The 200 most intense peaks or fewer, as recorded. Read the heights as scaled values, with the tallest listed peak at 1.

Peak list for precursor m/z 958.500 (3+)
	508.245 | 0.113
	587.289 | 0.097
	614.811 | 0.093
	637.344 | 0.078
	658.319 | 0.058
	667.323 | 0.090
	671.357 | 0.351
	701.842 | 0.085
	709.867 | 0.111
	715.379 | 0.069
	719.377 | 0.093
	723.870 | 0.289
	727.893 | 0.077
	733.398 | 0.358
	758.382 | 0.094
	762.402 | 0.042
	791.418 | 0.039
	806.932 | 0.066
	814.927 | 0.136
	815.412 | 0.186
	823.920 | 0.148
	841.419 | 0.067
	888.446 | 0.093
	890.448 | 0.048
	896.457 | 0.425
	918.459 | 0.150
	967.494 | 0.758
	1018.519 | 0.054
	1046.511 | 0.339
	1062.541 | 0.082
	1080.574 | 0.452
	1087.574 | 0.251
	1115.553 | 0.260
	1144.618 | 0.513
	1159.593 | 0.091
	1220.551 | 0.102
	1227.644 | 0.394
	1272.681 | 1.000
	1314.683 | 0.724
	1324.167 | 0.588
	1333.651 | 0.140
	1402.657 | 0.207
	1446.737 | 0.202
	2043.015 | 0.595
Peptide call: IIGFDNTRQVQC[+71.0371]ISFIAYKPPSFTG
Match probability: 40%
Fragment matches: [(1272.681, "b11"), (967.494, "y9"), (1314.683, "y12"), (1324.167, "y23 2+"), (1144.618, "b10"), (1080.574, "y10"), (896.457, "y8"), (1227.644, "y11"), (733.398, "y7"), (723.870, "b12 2+"), (1446.737, "b12"), (815.412, "b14-NH3 2+"), (823.920, "b14 2+"), (814.927, "b14-H2O 2+"), (508.245, "y5"), (587.289, "y6-H2O"), (888.446, "b15-H2O 2+"), (1062.541, "b18-NH3 2+"), (715.379, "y7-H2O")]

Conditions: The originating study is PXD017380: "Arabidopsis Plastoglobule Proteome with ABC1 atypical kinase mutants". The biological material was derived from Arabidopsis thaliana. Sample details: strain: Col-0; time: 2.5 weeks growth; medium: soil, 16 hour photoperiod. Protease used: trypsin. Acquisition was done on Q Exactive.